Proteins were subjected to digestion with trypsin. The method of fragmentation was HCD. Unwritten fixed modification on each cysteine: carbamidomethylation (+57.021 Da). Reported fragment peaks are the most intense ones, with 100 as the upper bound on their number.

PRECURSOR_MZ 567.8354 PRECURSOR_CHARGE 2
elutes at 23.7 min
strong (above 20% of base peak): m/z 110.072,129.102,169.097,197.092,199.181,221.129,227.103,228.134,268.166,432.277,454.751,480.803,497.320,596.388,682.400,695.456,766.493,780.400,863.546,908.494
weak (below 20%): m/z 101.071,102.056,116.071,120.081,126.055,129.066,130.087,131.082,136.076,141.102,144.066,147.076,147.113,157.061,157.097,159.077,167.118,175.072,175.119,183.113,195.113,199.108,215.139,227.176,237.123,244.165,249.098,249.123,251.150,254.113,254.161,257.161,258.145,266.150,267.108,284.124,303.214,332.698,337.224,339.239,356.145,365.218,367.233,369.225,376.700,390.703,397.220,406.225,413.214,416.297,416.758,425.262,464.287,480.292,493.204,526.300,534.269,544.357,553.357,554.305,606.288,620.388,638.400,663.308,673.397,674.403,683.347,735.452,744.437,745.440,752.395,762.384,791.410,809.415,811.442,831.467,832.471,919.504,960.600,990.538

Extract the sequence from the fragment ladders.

With a charge of 2+, the precursor at m/z 567.8354 amounts to 1133.656 Da as a neutral molecule.

y series, C-terminal end first, starting from the mass of water plus a proton (19.018):
y1 147.113: +128.095 = K
y2 244.165: +97.052 = P
y4 497.320: +253.155 = possibly P + R
y5 596.388: +99.068 = V
y6 695.456: +99.068 = V
y7 766.493: +71.037 = A
y8 863.546: +97.053 = P
y9 960.600: +97.054 = P
Difference between MH+ and the last y ion: 174.06 = perhaps S + S

What the steps support is {174.06}PPAVV{253.155}PK; they leave the rest open.

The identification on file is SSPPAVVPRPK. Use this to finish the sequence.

SS weighs 174.064, for the gap of 174.06.
PR weighs 253.154, for the gap of 253.155.
Calculated mass 1133.656 Da; observed 1133.656 Da.

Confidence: secure, 99%
Peak assignments: y1-H2O (129.10), y1-NH3 (130.09), a2 (147.08), y1 (147.11), b2-H2O (157.06), b2 (175.07), y2 (244.17), b3-H2O (254.11), internal-PPA (266.15), internal-PAV (268.17), internal-PPAV (365.22), internal-PAVV (367.23), y8++ (432.28), internal-PPAVV (464.29), y4-NH3 (480.29), y9++ (480.80), y4 (497.32), y5 (596.39), internal-PAVVPR (620.39), y6 (695.46), y7 (766.49), y8 (863.55), y9 (960.60)